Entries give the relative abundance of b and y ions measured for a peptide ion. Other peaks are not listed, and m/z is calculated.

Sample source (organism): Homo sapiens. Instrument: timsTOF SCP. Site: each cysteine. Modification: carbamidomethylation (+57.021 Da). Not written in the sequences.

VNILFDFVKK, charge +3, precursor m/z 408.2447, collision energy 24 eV
    374.276(999) (y(3))
    440.287(588) (b(4))
    521.345(899) (y(4))
    636.372(766) (y(5))
    783.440(666) (y(6))
    896.524(366) (y(7))

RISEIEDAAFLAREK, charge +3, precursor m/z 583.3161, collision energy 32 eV
    252.150(304) (y(4)++)
    270.192(168) (b(2))
    276.155(136) (y(2))
    308.692(354) (y(5)++)
    357.224(275) (b(3))
    364.701(417) (b(6)++)
    382.227(787) (y(6)++)
    417.745(425) (y(7)++)
    422.214(383) (b(7)++)
    432.257(239) (y(3))
    453.264(430) (y(8)++)
    457.733(320) (b(8)++)
    486.267(755) (b(4))
    493.251(118) (b(9)++)
    503.294(897) (y(4))
    510.777(409) (y(9)++)
    566.785(310) (b(10)++)
    575.299(246) (y(10)++)
    599.351(823) (b(5))
    616.378(999) (y(5))
    631.841(60) (y(11)++)
    696.362(186) (y(12)++)
    728.394(726) (b(6))
    736.896(199) (b(13)++)
    739.878(155) (y(13)++)
    763.446(758) (y(6))
    801.418(181) (b(14)++)
    834.483(834) (y(7))
    843.421(616) (b(7))
    905.520(278) (y(8))
    914.458(338) (b(8))
    985.495(212) (b(9))
    1020.547(184) (y(9))
    1132.563(163) (b(10))
    1149.590(115) (y(10))

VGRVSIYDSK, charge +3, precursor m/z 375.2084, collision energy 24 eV
    234.145(487) (y(2))
    313.198(703) (b(3))
    349.172(296) (y(3))
    499.299(999) (b(5))
    512.235(261) (y(4))
    512.775(653) (y(9)++)
    612.383(351) (b(6))
    712.351(271) (y(6))
    775.446(402) (b(7))
    890.473(457) (b(8))

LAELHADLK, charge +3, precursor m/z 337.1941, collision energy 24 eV
    260.197(671) (y(2))
    292.164(999) (y(5)++)
    375.224(686) (y(3))
    446.261(753) (y(4))
    448.745(820) (y(8)++)
    583.320(723) (y(5))
    696.404(768) (y(6))

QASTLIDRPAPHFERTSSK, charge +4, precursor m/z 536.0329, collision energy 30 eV
    496.251(260) (y(8)++)
    527.288(999) (b(10)++)
    544.778(709) (y(9)++)
    578.326(378) (y(5))
    580.296(627) (y(10)++)
    628.823(390) (y(11)++)
    706.873(130) (y(12)++)
    707.368(508) (y(6))
    729.378(142) (b(7))
    764.387(177) (y(13)++)
    820.929(603) (y(14)++)
    854.437(431) (y(7))
    877.471(561) (y(15)++)
    927.995(337) (y(16)++)
    991.496(520) (y(8))

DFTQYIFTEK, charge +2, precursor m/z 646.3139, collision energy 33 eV
    263.103(777) (b(2))
    364.150(626) (b(3))
    377.203(999) (y(3))
    492.209(549) (b(4))
    524.271(528) (y(4))
    637.356(611) (y(5))
    655.272(248) (b(5))
    768.356(502) (b(6))
    800.419(414) (y(6))
    928.477(217) (y(7))
    1029.525(243) (y(8))

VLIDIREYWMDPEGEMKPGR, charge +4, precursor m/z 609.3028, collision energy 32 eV
    213.160(473) (b(2))
    329.193(444) (y(3))
    452.221(637) (y(8)++)
    457.288(275) (y(4))
    500.748(999) (y(9)++)
    558.261(508) (y(10)++)
    588.329(432) (y(5))
    717.371(438) (y(6))
    774.393(456) (y(7))
    903.435(187) (y(8))
    1000.488(421) (y(9))
    1054.980(380) (y(17)++)
    1115.515(339) (y(10))

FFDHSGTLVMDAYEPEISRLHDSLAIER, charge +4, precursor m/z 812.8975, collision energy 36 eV
    601.367(589) (y(5))
    625.779(811) (b(11)++)
    661.298(888) (b(12)++)
    792.331(845) (b(7))
    803.426(444) (y(7))
    818.444(828) (y(14)++)
    882.966(999) (y(15)++)
    905.415(546) (b(8))
    940.485(563) (y(8))
    964.497(768) (y(16)++)
    1004.484(495) (b(9))
    1057.529(751) (y(18)++)
    1250.551(495) (b(11))

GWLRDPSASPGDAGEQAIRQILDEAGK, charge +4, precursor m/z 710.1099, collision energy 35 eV
    244.108(373) (b(2))
    275.171(570) (y(3))
    357.192(459) (b(3))
    404.214(262) (y(4))
    406.706(681) (b(7)++)
    442.225(590) (b(8)++)
    485.741(691) (b(9)++)
    513.293(656) (b(4))
    519.241(439) (y(5))
    628.320(383) (b(5))
    632.325(45) (y(6))
    671.378(666) (y(12)++)
    725.373(611) (b(6))
    735.899(596) (y(13)++)
    745.409(293) (y(7))
    764.410(379) (y(14)++)
    799.928(661) (y(15)++)
    812.405(278) (b(7))
    848.390(474) (b(17)++)
    857.442(620) (y(16)++)
    873.468(363) (y(8))
    883.442(404) (b(8))
    885.953(363) (y(17)++)
    934.479(848) (y(18)++)
    970.474(999) (b(9))
    977.995(560) (y(19)++)
    1013.514(494) (y(20)++)
    1142.653(348) (y(10))

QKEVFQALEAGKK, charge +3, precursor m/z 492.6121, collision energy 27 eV
    275.208(358) (y(2))
    403.266(229) (y(4))
    416.222(679) (b(7)++)
    472.764(191) (b(8)++)
    532.309(218) (y(5))
    537.285(816) (b(9)++)
    601.314(293) (b(11)++)
    610.338(307) (y(11)++)
    645.393(302) (y(6))
    665.362(999) (b(12)++)
    674.385(267) (y(12)++)
    831.436(248) (b(7))

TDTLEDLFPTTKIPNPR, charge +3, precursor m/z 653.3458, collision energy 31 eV
    318.130(492) (b(3))
    362.727(306) (y(6)++)
    431.214(425) (b(4))
    483.267(679) (y(4))
    512.301(999) (y(9)++)
    560.256(447) (b(5))
    585.835(641) (y(10)++)
    596.352(783) (y(5))
    642.377(559) (y(11)++)
    699.891(500) (y(12)++)
    724.446(708) (y(6))
    764.412(768) (y(13)++)
    820.954(850) (y(14)++)
    871.478(708) (y(15)++)
    926.542(201) (y(8))
    935.436(634) (b(8))
    1023.595(716) (y(9))